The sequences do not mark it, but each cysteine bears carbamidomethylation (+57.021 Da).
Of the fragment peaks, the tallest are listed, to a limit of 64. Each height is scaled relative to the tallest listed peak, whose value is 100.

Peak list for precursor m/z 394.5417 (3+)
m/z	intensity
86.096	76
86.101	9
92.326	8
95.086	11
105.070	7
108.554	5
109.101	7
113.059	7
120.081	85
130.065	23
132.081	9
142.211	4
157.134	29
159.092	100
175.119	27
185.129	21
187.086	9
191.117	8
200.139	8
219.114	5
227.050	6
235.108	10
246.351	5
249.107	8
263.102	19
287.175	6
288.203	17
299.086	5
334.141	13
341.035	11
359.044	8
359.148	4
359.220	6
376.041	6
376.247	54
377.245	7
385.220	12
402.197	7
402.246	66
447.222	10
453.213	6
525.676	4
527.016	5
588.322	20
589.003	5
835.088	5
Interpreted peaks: 86.096 [imm(L/I)]; 120.081 [imm(F)]; 157.134 [a2]; 159.092 [imm(W)]; 175.119 [y1]; 185.129 [b2]; 191.117 [AF-28 internal]; 219.114 [AF internal]; 235.108 [FD-28 internal]; 263.102 [FD internal]; 288.203 [y2]; 334.141 [AFD internal]; 385.220 [y3-17]; 402.246 [y3]; 447.222 [b4]; 588.322 [y4]
First choice: LAFDFWNLR (confident)
Error: +0.3 ppm
Matched intensity: 66%
Bond coverage: 6 of 8
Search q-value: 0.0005
Precursor neutral mass: 1180.603 Da
Order taken from the database: L1-A2, F3-D4

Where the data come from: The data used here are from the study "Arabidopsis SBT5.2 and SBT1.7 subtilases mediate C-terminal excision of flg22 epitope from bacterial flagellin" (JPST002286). The protease used was trypsin. Spectra were acquired by HCD fragmentation; the instrument was Q Exactive.